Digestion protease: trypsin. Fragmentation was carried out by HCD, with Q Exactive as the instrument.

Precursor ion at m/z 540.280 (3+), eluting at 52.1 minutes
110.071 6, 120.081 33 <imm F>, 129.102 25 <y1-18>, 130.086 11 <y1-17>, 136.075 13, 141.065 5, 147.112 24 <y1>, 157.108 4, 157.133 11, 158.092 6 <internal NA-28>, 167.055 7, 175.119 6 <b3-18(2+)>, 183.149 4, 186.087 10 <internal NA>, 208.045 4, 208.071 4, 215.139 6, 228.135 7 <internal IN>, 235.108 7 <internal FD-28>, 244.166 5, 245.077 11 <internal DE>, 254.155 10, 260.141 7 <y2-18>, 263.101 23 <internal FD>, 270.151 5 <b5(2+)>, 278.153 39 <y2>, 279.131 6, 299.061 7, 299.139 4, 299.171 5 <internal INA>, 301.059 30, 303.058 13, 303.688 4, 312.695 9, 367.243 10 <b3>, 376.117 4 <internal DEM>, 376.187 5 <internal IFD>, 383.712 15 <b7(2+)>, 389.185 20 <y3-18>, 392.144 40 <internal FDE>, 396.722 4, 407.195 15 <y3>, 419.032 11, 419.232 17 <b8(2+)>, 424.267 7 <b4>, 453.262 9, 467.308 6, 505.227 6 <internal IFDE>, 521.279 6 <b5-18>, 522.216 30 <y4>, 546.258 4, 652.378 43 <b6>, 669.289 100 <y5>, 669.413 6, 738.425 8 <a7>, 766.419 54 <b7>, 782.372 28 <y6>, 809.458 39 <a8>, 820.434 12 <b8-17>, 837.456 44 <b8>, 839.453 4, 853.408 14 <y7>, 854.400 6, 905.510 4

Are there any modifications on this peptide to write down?
No modification to report.

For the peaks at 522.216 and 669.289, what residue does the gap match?
gap=147.073; residue=phenylalanine (F); residue mass=147.068

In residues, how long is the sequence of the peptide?
14 residues in total.

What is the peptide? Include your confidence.
RPLGDINAIFDEMK
Match confidence: 99%

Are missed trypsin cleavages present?
It has none.